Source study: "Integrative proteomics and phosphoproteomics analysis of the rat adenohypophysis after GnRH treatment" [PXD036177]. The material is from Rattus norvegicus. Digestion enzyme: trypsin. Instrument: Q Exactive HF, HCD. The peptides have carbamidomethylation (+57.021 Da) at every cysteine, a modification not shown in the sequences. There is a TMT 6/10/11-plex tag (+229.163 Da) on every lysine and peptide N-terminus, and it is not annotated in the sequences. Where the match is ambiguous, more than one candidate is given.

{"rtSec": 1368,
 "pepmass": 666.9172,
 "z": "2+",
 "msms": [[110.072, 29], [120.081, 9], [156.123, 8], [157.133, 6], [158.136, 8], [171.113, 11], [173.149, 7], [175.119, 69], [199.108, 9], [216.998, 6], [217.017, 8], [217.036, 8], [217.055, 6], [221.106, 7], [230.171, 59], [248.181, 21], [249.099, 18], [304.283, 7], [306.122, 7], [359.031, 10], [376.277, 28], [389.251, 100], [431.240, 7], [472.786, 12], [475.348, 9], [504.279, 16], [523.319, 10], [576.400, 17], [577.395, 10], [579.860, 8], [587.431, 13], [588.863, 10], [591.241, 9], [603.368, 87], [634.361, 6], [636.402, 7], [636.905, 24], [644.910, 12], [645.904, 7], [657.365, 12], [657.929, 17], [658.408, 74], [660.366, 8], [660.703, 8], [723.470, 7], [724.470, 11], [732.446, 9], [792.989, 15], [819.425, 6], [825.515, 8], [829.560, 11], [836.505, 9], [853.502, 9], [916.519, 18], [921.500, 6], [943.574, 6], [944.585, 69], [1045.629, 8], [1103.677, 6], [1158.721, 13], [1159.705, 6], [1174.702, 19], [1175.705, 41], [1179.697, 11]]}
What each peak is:
- 175.119: y(1)+
- 389.251: y(3)+
- 504.279: y(4)+
- 587.431: b(1)+
- 829.560: b(3)+
- 944.585: b(4)+
- 1045.629: b(5)+
- 523.319: b(5)++
- 1158.721: b(6)+
- 579.860: b(6)++
- 658.408: precursor-NH3++
- 230.171: whole tag
Sequences that fit:
1. KLEDTIR - 90%
Modified residues: only the fixed ones
Molecular formula: C53[13C]8H107N13[15N]2O17
Share of listed intensity explained: 40%
Bond coverage: 5 of 6
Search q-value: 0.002
Species: Rattus norvegicus
Neutral mass: 1331.820 Da